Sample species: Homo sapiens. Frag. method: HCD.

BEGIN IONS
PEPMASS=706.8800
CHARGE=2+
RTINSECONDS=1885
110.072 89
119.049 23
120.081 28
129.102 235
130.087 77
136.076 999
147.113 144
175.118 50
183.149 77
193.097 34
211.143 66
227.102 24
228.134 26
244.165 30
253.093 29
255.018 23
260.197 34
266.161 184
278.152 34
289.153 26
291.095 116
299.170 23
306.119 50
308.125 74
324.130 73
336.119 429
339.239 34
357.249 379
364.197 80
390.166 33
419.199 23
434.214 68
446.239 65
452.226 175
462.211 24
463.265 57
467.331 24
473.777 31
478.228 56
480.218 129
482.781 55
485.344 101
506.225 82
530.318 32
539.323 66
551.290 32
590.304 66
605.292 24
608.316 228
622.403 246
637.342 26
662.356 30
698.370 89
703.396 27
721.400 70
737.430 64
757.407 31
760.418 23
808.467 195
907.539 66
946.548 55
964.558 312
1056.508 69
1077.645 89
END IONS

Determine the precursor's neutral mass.
Multiplying (m/z − 1.00728) by 2 gives a neutral mass of 1411.745 Da.

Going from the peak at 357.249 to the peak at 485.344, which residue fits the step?
A difference of 128.095 is observed; it matches lysine (K), residue mass 128.095.

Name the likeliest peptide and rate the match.
* DGYLGVADHKPLK (confident, 99%)

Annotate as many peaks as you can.
136.076 (immonium Y) | 336.119 (b3) | 357.249 (y3) | 964.558 (y9) | 622.403 (y5) | 129.102 (y1-H2O) | 808.467 (y7) | 266.161 (int. HK) | 452.226 (int. ADHK) | 147.113 (y1) | 485.344 (y4) | 110.072 (immonium H) | 698.370 (precursor-NH3(2+)) | 1077.645 (y10) | 506.225 (b5) | 183.149 (int. PL-CO) | 130.087 (y1-NH3) | 308.125 (a3) | 324.130 (int. ADH) | 1056.508 (b10) | 211.143 (int. PL) | 907.539 (y8) | 539.323 (y10(2+)) | 737.430 (y6) | 478.228 (a5) | 482.781 (y9(2+)) | 946.548 (y9-H2O) | 260.197 (y2) | 339.239 (y3-H2O) | 530.318 (y10-H2O(2+)) | 473.777 (y9-H2O(2+)) | 253.093 (int. DH) | 228.134 (int. GVA) | 605.292 (b6) | 467.331 (y4-H2O)

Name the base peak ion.
The peak at m/z 136.076 is assigned to immonium Y, which represents the immonium ion of tyrosine.

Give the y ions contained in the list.
y1, y2, y3, y4, y5, y6, y7, y8, y9 and y10.

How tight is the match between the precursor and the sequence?
Theoretical m/z 706.8803; mass error -0.4 ppm.